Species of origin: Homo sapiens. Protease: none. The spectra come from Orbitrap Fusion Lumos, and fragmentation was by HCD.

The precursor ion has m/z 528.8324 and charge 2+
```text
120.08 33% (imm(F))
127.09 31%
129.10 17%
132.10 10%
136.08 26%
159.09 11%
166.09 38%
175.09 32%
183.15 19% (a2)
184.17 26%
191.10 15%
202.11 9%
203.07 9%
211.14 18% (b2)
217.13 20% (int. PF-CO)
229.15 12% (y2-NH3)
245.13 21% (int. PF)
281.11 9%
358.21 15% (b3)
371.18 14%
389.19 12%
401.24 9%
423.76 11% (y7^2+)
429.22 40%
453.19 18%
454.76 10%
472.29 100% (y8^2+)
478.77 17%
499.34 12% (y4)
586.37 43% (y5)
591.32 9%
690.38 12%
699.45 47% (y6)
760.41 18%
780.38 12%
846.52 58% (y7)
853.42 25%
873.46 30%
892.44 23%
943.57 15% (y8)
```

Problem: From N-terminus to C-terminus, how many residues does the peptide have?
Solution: The peptide is 9 residues long.

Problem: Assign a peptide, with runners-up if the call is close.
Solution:
1. LPFLSPRKV (very strong)

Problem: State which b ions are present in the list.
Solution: b2 and b3.

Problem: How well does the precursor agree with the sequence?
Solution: That is an error of +1.0 ppm, since the calculated m/z is 528.8319.

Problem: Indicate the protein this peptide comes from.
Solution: Dihydropyrimidine dehydrogenase [NADP(+)] (DPYD, Q12882), residues 388 to 396.